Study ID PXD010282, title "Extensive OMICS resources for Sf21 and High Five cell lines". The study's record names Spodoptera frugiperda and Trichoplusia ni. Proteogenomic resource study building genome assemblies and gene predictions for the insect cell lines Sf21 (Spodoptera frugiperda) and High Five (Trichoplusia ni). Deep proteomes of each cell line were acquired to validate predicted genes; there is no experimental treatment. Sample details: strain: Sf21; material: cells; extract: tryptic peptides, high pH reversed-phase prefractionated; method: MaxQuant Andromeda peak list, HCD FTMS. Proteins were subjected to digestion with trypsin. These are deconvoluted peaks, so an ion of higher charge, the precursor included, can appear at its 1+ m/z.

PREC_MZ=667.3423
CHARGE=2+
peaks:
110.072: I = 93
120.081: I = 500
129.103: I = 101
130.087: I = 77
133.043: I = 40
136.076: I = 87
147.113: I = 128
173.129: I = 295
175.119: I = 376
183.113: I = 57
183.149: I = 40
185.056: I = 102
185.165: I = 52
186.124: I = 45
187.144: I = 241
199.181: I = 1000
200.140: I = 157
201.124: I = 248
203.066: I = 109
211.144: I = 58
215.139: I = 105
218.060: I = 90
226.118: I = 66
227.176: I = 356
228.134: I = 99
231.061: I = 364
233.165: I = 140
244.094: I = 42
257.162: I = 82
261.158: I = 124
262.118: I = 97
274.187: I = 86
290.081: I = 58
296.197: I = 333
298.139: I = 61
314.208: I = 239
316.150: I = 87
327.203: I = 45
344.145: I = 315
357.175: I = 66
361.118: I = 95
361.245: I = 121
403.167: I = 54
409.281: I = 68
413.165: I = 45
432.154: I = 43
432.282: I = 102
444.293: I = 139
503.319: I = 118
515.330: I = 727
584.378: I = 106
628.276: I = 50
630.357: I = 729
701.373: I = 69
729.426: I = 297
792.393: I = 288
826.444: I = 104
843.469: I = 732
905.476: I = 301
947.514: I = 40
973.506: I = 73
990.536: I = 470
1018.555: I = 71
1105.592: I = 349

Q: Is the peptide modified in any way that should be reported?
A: Yes (deamidation on N7).

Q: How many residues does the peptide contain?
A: Residue count: 12.

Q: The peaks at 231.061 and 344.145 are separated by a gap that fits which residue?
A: gap=113.084; residue=leucine or isoleucine (L/I); residue mass=113.084

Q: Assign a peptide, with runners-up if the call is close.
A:
  DDLFNVN(+0.98)AGIVR 99%

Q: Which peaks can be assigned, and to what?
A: 120.081: immonium F | 175.119: y1 | 203.066: a2 | 231.061: b2 | 233.165: internal LF-CO | 244.094: internal N(+0.98)AG | 257.162: y2-NH3 | 261.158: internal LF | 262.118: internal FN | 274.187: y2 | 316.150: a3 | 344.145: b3 | 357.175: internal N(+0.98)AGI | 444.293: y4 | 515.330: y5 | 630.357: y6 | 729.426: y7 | 826.444: y8-NH3 | 843.469: y8 | 973.506: y9-NH3 | 990.536: y9

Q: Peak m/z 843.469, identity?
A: m/z 843.469 represents y8, namely the last 8 residues (NVNAGIVR), charge 1+.

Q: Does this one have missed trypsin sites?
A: None present.

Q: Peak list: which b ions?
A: b2 and b3.